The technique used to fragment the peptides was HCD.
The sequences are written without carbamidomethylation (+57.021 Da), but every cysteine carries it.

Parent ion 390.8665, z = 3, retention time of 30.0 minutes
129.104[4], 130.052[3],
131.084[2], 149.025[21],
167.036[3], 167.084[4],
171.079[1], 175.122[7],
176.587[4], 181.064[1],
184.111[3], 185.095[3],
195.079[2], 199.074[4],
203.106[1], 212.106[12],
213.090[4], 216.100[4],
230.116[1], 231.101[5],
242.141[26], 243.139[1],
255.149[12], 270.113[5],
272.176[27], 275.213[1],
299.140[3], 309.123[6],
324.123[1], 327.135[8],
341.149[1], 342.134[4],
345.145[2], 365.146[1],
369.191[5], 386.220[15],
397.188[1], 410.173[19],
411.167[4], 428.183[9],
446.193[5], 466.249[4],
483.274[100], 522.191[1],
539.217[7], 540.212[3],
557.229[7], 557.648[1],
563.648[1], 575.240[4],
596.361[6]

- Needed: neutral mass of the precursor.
  1169.578 Da; that is (m/z − 1.00728) times 3.

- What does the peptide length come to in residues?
  The peptide is 10 residues long.

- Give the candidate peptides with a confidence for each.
  1) ESQTELPNPR (99%)

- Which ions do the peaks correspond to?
  y1: 175.122
internal-PN-CO: 184.111
b2-H2O: 199.074
internal-TE-CO: 203.106
internal-PN: 212.106
internal-TE-H2O: 213.090
internal-SQ: 216.100
internal-QT: 230.116
internal-TE: 231.101
y4^2+: 242.141
internal-EL: 243.139
y2-NH3: 255.149
y2: 272.176
b3-H2O: 327.135
b3: 345.145
y3-NH3: 369.191
y3: 386.220
b4-H2O: 428.183
b4: 446.193
y4-NH3: 466.249
y4: 483.274
b5-H2O: 557.229
b5: 575.240
y5: 596.361

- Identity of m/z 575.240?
  m/z 575.240 is b5: the first 5 residues (ESQTE), charge 1+.

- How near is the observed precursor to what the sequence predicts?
  The error is +8.5 ppm, given a calculated m/z of 390.8632.

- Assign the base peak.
  Peak at m/z 483.274, assigned y4: the last 4 residues (PNPR), charge 1+.